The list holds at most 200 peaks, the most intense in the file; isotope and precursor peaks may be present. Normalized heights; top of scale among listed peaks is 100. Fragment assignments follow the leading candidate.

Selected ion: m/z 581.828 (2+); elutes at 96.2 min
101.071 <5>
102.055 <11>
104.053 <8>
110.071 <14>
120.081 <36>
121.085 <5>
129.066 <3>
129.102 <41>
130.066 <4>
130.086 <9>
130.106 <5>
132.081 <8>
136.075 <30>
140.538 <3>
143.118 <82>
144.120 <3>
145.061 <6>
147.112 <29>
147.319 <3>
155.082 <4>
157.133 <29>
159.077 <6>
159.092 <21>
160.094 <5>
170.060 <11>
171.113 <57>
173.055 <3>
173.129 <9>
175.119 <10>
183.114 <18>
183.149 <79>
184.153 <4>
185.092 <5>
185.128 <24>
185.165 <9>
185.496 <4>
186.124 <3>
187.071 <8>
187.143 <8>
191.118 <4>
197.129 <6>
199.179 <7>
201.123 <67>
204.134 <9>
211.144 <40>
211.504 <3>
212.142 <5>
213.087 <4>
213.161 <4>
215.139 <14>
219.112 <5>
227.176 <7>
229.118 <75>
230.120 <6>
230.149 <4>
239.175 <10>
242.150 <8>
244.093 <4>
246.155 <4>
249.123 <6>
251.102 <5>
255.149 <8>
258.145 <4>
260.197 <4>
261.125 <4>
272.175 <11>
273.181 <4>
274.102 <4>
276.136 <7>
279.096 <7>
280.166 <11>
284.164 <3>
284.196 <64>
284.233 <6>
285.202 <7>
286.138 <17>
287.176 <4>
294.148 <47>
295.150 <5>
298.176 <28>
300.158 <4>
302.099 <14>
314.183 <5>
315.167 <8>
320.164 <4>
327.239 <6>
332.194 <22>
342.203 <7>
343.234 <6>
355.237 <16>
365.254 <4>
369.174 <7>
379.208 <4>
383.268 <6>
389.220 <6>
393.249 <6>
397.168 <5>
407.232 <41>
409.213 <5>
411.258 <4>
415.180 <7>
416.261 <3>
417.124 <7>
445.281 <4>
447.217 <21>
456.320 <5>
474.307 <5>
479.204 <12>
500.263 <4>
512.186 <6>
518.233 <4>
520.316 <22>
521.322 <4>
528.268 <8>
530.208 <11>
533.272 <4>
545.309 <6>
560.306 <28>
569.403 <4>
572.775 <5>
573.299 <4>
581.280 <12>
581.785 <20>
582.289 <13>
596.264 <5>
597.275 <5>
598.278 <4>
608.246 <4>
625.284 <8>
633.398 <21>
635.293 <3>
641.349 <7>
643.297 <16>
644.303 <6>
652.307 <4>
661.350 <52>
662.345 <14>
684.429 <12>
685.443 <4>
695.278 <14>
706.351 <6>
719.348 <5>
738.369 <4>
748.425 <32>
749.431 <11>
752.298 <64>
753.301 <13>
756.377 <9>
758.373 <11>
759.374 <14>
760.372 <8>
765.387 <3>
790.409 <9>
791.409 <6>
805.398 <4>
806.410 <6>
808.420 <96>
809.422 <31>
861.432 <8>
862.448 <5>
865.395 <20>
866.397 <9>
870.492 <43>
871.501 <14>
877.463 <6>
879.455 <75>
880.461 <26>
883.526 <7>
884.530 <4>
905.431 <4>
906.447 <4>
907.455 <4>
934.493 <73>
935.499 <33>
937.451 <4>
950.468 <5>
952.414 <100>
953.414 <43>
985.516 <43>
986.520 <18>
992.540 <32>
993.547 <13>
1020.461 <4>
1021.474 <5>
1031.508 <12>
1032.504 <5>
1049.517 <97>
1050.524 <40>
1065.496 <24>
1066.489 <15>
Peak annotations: 147.112 = y1 +K | 204.134 = y2 +G | 332.194 = y3 +Q | 447.217 = y4 +D | 560.306 = y5 +I | 661.350 = y6 +T | 808.420 = y7 +F | 879.455 = y8 +A | 992.540 = y9 +L | 171.113 = b2 +GI | 284.196 = b3 +L | 355.237 = b4 +A | 129.102 = y1-H2O | 130.086 = y1-NH3 | 186.124 = y2-H2O | 314.183 = y3-H2O | 315.167 = y3-NH3 | 790.409 = y7-H2O | 143.118 = a2 | 327.239 = a4 | 445.281 = ILAF internal | 101.071 = immonium Q | 120.081 = immonium F | 121.085 = immonium F isotope | 130.106 = y1-H2O isotope | 144.120 = a2 isotope | 285.202 = b3 isotope | 791.409 = y7-H2O isotope | 809.422 = y7 isotope | 880.461 = y8 isotope | 993.547 = y9 isotope
Best candidate: GILAFTIDQGK
Chance of being right: 0.99
Modifications: none
Elemental formula: C53H87N13O16
Calculated monoisotopic mass: 1161.6394 Da
Explained intensity: 28%
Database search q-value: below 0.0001
Observed mass: 1161.641 Da
Probably co-isolated: IDGEDLLIM(+15.99)K [z=2] - 229.118 = b2 | 286.138 = b3 | 294.148 = y2 | 407.232 = y3 | 415.180 = b4 | 520.316 = y4 | 530.208 = b5 | 633.398 = y5 | 643.297 = b6 | 748.425 = y6 | 756.377 = b7 | 934.493 = y8 | 1049.517 = y9

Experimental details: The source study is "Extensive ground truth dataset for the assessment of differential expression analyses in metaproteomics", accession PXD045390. For digestion, trypsin was used. Acquisition details: instrument Orbitrap Exploris 480, fragmentation HCD.